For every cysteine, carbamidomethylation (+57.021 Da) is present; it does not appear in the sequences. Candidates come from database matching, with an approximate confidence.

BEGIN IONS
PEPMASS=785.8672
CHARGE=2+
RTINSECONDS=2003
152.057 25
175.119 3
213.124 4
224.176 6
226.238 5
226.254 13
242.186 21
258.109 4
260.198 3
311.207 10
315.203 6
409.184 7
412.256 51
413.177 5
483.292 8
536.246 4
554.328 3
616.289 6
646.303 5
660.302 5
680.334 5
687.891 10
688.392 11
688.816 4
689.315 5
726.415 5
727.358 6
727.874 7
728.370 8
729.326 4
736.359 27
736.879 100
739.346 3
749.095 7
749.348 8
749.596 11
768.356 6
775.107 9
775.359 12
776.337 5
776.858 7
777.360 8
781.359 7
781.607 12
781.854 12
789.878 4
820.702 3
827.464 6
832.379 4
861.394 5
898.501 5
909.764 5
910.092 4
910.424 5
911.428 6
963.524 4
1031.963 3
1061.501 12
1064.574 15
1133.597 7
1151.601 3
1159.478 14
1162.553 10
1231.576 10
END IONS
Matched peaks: 315.203 [y3] | 412.256 [y4] | 483.292 [y5] | 554.328 [y6] | 726.415 [y8] | 827.464 [y9] | 898.501 [y10] | 1162.553 [y12] | 729.326 [y14 2+] | 242.186 [b2] | 409.184 [b3] | 1159.478 [b11] | 1064.574 [y12-H3PO4] | 1231.576 [y13-H3PO4] | 616.289 [y13-H3PO4 2+] | 680.334 [y14-H3PO4 2+] | 224.176 [b2-H2O] | 311.207 [b3-H3PO4] | 646.303 [b6-H3PO4] | 1061.501 [b11-H3PO4] | 736.879 [prec-H3PO4 2+] | 776.858 [prec-H2O 2+] | 777.360 [prec-NH3 2+]
Hits: {"IKS[Phospho]PS[Phospho]ATTAAAPPAK": 0.99}
Molecular formula: C62H109N17O26P2; Theoretical neutral mass: 1569.7205 Da; Mass error: -0.4 ppm; Explained intensity: 53%; Bond coverage: 10 of 14

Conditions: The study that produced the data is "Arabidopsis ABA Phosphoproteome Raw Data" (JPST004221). The sample was obtained from Arabidopsis thaliana. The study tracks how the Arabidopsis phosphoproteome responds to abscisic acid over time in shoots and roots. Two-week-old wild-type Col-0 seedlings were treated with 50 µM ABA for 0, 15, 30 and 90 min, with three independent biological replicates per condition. Recorded for this sample: strain: Col-0; genotype: wild type; material: root; treatment: abscisic acid (ABA); dose: 50 µM; time: 0 min; extract: phosphopeptide enrichment (HAMMOC). Proteins were cut into peptides with trypsin. The spectra come from Q Exactive, and fragmentation was by HCD.